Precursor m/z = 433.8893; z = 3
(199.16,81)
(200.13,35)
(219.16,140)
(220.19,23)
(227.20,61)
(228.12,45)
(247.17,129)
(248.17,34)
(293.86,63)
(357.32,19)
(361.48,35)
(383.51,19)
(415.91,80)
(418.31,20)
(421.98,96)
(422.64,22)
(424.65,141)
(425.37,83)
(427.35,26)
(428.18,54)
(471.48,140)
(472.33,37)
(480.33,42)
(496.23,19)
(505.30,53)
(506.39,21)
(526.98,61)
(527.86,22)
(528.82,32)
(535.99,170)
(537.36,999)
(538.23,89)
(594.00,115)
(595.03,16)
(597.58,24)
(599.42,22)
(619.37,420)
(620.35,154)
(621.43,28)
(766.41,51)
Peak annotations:
y5++ 293.86
y7++ +ED 415.91
y8++ +E 480.33
y9++ +N 537.36
y10++ +L 594.00
b2 +LL 227.20
b5 +NEE 599.42
a2 199.16
Sequences that fit:
1. LLNEEDPDKAR, secure
Modified residues: none
Formula: C54H90N16O21
Calculated mass: 1298.6466 Da
Precursor mass error: -0.4 ppm
Matched intensity: 39%
Cleavages seen: 6 of 10
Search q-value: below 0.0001
Order not shown by the fragments: P7-R11

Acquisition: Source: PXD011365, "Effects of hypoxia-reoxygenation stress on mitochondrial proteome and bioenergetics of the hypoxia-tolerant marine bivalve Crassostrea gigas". Sample: Magallana gigas. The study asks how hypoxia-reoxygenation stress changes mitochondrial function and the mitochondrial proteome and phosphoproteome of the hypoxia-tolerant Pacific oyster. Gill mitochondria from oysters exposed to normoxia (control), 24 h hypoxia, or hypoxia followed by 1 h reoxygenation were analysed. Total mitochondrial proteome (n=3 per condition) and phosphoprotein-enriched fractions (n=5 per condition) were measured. Sample conditions: material: gill mitochondria; extract: phosphoprotein-enriched mitochondrial proteins. Protein digestion was performed with trypsin. Fragment m/z values are accurate only to about 0.5.